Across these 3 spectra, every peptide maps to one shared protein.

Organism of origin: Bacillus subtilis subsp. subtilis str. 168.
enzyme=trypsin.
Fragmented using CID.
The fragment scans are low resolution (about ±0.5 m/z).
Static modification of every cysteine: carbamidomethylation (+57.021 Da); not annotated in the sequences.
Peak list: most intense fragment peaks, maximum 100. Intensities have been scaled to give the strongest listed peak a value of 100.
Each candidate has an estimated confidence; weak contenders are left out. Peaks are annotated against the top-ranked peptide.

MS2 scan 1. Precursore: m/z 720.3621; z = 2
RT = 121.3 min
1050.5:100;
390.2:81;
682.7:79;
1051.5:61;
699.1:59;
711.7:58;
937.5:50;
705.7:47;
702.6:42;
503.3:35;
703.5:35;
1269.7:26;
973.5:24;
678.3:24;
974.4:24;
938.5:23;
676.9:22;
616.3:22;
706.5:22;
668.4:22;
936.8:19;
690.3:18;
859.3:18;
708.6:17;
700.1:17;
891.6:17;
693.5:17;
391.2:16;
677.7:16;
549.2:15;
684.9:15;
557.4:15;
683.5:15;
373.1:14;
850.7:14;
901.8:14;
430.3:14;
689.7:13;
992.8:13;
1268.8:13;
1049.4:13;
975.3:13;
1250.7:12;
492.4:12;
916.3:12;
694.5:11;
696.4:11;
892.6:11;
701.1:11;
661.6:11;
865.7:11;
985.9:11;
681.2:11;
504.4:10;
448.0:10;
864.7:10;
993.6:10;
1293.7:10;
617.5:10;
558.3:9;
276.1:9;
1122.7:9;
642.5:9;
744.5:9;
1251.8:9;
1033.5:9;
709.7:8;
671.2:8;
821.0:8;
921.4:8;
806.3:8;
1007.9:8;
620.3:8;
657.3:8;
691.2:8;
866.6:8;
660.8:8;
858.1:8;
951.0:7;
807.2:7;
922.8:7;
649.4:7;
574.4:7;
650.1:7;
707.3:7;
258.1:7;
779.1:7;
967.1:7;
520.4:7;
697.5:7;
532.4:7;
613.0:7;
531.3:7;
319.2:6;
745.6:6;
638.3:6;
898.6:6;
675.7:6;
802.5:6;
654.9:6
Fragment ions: y2 +EK (276.1) | y3 +N (390.2) | y4 +L (503.3) | y5 +I (616.3) | y6 +Q (744.5) | y7 +F (891.6) | y10 +FET (1268.8) | b2 +(carb)-QF (319.2) | b3 +E (448.0) | b4 +T (549.2) | b5 +F (696.4) | b7 +QI (937.5) | b8 +L (1050.5) | b10 +NE (1293.7) | y2-H2O (258.1) | y3-NH3 (373.1) | b4-H2O (531.3) | b5-H2O (678.3) | b6-H2O (806.3) | b8-NH3 (1033.5) | prec-H2O++ (711.7) | y3 iso1 (391.2) | y4 iso1 (504.4) | y5 iso1 (617.5) | y7 iso1 (892.6) | b7 iso1 (938.5) | b8 iso1 (1051.5)
Leading candidate: (carb)-QFETFQILNEK (very likely, 90%)

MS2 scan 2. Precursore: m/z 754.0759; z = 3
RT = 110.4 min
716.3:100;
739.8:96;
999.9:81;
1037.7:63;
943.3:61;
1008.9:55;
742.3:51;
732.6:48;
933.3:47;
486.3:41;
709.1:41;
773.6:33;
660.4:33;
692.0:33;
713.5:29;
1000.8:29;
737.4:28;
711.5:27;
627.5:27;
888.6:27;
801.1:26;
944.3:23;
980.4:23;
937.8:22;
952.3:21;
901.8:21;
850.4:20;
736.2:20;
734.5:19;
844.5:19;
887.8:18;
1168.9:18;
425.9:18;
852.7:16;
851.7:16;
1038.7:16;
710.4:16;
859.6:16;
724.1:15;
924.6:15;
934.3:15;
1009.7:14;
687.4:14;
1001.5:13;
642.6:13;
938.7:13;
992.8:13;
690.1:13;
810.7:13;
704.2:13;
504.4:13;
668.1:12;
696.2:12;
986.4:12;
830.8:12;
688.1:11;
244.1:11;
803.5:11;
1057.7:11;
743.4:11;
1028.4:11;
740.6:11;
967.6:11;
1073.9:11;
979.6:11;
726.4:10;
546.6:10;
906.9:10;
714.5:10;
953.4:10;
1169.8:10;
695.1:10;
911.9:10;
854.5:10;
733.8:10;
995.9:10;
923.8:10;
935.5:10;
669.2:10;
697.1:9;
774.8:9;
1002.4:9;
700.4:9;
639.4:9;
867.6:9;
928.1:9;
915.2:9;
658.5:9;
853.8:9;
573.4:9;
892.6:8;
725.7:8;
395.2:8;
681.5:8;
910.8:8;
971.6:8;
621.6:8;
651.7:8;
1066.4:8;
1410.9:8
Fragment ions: y6 (660.4) | y7 +I (773.6) | y9++ +YA (504.4) | y11++ +NR (639.4) | y15++ (859.6) | y16++ +F (933.3) | y19++ +PAI (1073.9) | y19+++ (716.3) | b11++ (627.5) | b12++ +Y (709.1) | b17++ (943.3) | b19++ +VE (1057.7) | b14++ or y14-H2O++ (801.1) | y8 or b15++ (844.5) | y7 iso1 (774.8)
Leading candidate: (carb)-APAIFVVQNNRYAISTPVEK (very likely, 85%)

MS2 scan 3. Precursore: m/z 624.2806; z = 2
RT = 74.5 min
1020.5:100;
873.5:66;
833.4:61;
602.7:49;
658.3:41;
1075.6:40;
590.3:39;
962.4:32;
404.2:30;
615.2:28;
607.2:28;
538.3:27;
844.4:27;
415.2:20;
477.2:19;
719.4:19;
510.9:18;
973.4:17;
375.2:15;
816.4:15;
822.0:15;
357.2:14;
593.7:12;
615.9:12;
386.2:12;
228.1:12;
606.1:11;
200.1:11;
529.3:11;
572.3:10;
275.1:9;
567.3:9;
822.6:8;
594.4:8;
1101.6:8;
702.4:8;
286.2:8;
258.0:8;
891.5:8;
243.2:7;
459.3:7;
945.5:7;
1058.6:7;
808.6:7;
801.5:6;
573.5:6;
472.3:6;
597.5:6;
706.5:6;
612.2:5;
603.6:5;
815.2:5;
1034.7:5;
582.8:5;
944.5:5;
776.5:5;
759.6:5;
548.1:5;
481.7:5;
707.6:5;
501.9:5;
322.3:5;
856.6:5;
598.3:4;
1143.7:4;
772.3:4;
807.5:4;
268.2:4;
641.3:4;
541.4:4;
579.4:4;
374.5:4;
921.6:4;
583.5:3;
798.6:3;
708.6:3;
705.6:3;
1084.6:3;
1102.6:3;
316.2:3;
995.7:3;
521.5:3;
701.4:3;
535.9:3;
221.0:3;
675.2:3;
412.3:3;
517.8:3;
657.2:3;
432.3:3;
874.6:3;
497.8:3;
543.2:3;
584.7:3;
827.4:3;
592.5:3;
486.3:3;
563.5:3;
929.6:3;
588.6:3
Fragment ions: y2 +QK (275.1) | y3 +E (404.2) | y4 +W (590.3) | y5 +E (719.4) | y6 +N (833.4) | y7 +E (962.4) | y8 +I (1075.6) | y8++ (538.3) | b2 +(carb)-EI (286.2) | b3 +E (415.2) | b4 +N (529.3) | b5 +E (658.3) | b6 +W (844.4) | b7 +E (973.4) | b8 +Q (1101.6) | y3-H2O (386.2) | y4-H2O (572.3) | y5-H2O (701.4) | y7-H2O (944.5) | y8-NH3 (1058.6) | b2-H2O (268.2) | b5-NH3 (641.3) | b6-NH3 (827.4) | y6-NH3 or a6 (816.4) | prec-H2O++ (615.2) | b8 iso1 (1102.6)
Leading candidate: (carb)-EIENEWEQK (very likely, 90%)

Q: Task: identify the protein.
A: Pyruvate dehydrogenase E1 component subunit alpha (pdhA, P21881).

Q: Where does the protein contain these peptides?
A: QFETFQILNEK (22-32), APAIFVVQNNRYAISTPVEK (196-215), EIENEWEQK (288-296).

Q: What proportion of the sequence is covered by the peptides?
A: Coverage 11% (40/371 residues).